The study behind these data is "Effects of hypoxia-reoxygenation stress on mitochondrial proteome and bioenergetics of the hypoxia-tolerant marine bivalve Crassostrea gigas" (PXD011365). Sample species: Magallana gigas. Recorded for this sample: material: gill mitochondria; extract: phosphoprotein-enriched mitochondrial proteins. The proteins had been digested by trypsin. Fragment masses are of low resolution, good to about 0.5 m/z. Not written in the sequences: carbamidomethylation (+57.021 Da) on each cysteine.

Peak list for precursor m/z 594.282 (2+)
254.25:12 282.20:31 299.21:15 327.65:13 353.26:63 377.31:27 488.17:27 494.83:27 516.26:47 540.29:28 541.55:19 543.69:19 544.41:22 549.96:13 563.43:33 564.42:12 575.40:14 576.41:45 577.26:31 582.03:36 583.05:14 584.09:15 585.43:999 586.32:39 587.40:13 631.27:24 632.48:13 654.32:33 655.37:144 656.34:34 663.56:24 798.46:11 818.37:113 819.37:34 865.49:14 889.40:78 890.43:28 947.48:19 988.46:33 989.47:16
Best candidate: QAVAYDYAMR
Estimated probability: 90%
Calculated mass: 1186.5441 Da
Share of listed intensity explained: 78%
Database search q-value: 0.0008
Precursor neutral mass: 1186.549 Da
Peak assignments:
| m/z | ion |
|---|---|
| 585.43 | p-H2O²⁺ |
| 655.37 | y5 |
| 818.37 | y6 |
| 889.40 | y7 |
| 353.26 | b4-NH3 |
| 516.26 | b5-NH3 |
| 819.37 | y6 M+1 |
| 656.34 | y5 M+1 |
| 988.46 | y8 |
| 282.20 | b3-NH3 |
| 540.29 | y4 |
| 890.43 | y7 M+1 |
| 377.31 | y3 |
| 494.83 | y8²⁺ |
| 631.27 | b6-NH3 |
| 989.47 | y8 M+1 |
| 299.21 | b3 |